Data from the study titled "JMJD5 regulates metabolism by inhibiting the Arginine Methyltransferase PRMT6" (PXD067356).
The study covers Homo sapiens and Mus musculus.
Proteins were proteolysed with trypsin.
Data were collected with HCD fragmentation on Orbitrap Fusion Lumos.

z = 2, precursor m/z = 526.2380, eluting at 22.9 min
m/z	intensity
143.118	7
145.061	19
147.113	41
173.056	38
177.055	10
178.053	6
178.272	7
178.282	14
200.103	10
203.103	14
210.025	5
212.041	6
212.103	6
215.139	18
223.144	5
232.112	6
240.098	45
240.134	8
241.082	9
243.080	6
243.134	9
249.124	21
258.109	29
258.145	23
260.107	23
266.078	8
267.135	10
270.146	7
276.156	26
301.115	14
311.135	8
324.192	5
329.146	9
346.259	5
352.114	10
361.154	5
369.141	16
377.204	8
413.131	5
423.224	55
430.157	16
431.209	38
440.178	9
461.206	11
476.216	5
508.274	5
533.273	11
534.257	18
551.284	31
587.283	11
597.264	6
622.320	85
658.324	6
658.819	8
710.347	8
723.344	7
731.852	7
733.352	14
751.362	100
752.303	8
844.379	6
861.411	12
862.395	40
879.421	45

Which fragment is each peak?
145.061 a1, 147.113 y1, 173.056 b1, 200.103 internal AQ, 240.098 internal QE-H2O, 258.109 internal QE, 258.145 y2-H2O, 276.156 y2, 301.115 b2, 311.135 internal QEA-H2O, 329.146 internal QEA, 413.131 b3-NH3, 423.224 y3, 430.157 b3, 431.209 y7-H2O++, 476.216 internal EAQF, 533.273 y4-H2O, 534.257 y4-NH3, 551.284 y4, 622.320 y5, 733.352 y6-H2O, 751.362 y6, 861.411 y7-H2O, 862.395 y7-NH3, 879.421 y7

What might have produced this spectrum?
[Carbamyl]-EQEAQFEK (0.90)

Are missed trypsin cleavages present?
No missed sites.

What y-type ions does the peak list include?
y1, y2, y3, y4, y5, y6 and y7.

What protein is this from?
Catenin delta-1 (CTNND1, O60716, Homo sapiens), residues 18 to 25 (other genes whose proteins hold it: 2).

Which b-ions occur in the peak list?
b1, b2 and b3.